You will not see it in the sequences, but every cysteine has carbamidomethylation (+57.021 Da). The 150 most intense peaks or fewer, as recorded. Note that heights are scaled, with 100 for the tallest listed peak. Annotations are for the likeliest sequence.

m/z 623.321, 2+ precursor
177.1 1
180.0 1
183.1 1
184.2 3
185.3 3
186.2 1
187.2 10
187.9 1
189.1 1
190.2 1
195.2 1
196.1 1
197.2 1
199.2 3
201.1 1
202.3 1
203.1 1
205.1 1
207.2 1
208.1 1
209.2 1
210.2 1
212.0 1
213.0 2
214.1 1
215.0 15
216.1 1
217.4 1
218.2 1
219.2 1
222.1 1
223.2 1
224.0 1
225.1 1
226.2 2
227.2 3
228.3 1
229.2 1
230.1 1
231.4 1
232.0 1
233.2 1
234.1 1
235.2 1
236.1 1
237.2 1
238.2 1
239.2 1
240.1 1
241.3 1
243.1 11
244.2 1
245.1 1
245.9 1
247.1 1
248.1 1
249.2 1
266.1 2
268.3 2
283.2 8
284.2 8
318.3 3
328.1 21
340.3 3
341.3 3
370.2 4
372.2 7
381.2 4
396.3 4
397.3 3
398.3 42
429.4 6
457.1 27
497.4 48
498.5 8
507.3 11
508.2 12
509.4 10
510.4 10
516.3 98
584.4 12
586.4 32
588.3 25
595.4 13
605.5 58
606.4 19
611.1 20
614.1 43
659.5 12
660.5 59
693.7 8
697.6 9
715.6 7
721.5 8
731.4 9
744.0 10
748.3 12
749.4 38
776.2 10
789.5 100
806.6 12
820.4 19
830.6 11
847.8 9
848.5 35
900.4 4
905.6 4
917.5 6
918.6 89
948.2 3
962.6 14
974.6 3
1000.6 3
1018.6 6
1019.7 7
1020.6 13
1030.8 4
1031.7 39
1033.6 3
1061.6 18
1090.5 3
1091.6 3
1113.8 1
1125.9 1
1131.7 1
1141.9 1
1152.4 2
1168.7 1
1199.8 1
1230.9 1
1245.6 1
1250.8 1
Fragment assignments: 284.2: y2+ +VR[Label:13C(6)15N(4)], 398.3: y3+ +N, 497.4: y4+ +V, 660.5: y5+ +Y, 789.5: y6+ +E, 918.6: y7+ +E, 1031.7: y8+ +L, 516.3: y8++, 328.1: b3+ +DVL, 586.4: b5+ +EE, 749.4: b6+ +Y, 848.5: b7+ +V, 962.6: b8+ +N, 1061.6: b9+ +V, 381.2: y3-NH3+, 900.4: y7-H2O+, 731.4: b6-H2O+, 830.6: b7-H2O+, 187.2: a2+, 429.4: a4+, 721.5: a6+, 1033.6: a9+, 614.1: parent-H2O++, 498.5: y4+ 13C
Likeliest peptide: DVLEEYVNVR[Label:13C(6)15N(4)], probability 99%
Molecular formula: C48[13C]6H86N10[15N]4O19; Intensity explained: 60%; Backbone bonds with an ion: 8 of 9; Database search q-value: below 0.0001; Source protein: tRNA modification GTPase MnmE (mnmE, A6QKK2); Taxon: Staphylococcus aureus

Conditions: Source organism: Staphylococcus aureus subsp. aureus str. Newman. Sample conditions: strain: Newman; material: cells; medium: chemically defined medium without methionine; treatment: methionine addition after methionine deprivation; dose: 10 mM methionine. The sample was digested using trypsin. The fragment scans are low resolution (about ±0.5 m/z).